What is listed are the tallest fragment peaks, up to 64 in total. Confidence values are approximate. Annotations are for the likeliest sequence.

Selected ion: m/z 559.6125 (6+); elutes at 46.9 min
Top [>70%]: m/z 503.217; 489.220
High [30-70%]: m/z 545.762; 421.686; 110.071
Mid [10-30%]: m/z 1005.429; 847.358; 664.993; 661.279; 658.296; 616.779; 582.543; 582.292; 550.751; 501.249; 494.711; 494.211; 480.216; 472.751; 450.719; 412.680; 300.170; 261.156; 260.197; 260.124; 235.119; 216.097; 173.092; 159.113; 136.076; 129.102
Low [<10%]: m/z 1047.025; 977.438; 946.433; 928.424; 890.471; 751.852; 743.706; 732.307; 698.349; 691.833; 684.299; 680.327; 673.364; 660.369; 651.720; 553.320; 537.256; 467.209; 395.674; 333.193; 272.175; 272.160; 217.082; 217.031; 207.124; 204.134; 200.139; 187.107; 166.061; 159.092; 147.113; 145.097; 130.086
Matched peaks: {"147.113": "y(1) +K", "204.134": "y(2) +G", "261.156": "y(3) +G", "660.369": "y(7)", "472.751": "y(9)++ +FH", "680.327": "y(12)++ +YHD", "664.993": "y(18)+++", "743.706": "y(20)+++ +HV", "187.107": "b(2) +VS", "928.424": "b(9)", "129.102": "y(1)-H2O", "130.086": "y(1)-NH3", "159.113": "a(2)", "110.071": "immonium H", "136.076": "immonium Y"}
Assignment: VSGTHPDHPVPHVGPTLQHYHDFHAQTVGGK [fairly high, 90%]
Modifications: none
Elemental formula: C150H218N46O43
Monoisotopic mass: 3351.6286 Da
Precursor mass error: +0.8 ppm
Protein match: Acetyl-coenzyme A synthetase (A0A0F7SUN2)
Residues: 17-47
Species: Phaffia rhodozyma
Order not fixed by the main ion series: V1-S2, G3-P9, V10-P11, H12-V13, G14-H19, Y20-D22, F23-H24, A25-V28

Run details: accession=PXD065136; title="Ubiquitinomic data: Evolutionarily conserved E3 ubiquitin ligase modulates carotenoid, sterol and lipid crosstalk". Species sampled: Phaffia rhodozyma. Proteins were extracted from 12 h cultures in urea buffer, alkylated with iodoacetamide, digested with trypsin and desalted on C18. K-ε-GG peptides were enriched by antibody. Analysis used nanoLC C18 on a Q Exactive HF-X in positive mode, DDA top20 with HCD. Recorded for this sample: strain: CBS 6938; genotype: wild type; material: cells; time: 12 h culture; extract: K-ε-GG ubiquitin remnant peptide enrichment. Protease for the digest: trypsin. Precursors were fragmented using HCD; instrument: Q Exactive HF-X.